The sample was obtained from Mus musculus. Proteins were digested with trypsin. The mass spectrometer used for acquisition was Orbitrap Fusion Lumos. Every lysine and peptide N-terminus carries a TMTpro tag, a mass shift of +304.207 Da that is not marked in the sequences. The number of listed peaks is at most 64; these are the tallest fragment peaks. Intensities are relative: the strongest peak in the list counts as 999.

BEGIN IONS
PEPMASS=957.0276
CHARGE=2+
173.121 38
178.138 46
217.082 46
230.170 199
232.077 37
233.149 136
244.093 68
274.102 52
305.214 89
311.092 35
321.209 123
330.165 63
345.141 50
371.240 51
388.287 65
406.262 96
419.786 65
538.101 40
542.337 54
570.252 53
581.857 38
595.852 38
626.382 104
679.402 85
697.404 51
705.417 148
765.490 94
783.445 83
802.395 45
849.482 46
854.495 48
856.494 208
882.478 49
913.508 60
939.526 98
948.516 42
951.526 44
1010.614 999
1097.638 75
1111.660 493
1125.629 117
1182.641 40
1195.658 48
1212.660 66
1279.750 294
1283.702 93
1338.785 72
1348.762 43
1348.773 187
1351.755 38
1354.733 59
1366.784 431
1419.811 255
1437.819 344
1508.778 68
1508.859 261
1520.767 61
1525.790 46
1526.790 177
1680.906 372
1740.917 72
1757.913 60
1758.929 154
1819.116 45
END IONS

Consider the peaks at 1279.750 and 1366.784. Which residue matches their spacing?
The distance between the peaks is 87.034, which fits the residue mass of serine (S), 87.032.

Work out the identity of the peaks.
mz,ion
1010.614,b(4)
1111.660,b(5)
1366.784,b(8)
1680.906,b(12)
1437.819,b(9)
1279.750,b(7)
1508.859,b(10)
1419.811,b(9)-H2O
1348.773,b(8)-H2O
233.149,y(2)
406.262,b(1)
305.214,intact tag
783.445,b(11)++
1338.785,a(8)
244.093,internal AGD
330.165,y(3)-H2O
274.102,internal GDT
345.141,internal AGDT
882.478,b(13)-H2O++
217.082,internal DT
802.395,y(9)
948.516,parent-NH3++

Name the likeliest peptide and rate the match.
TKGDTPASAAGDTL (high)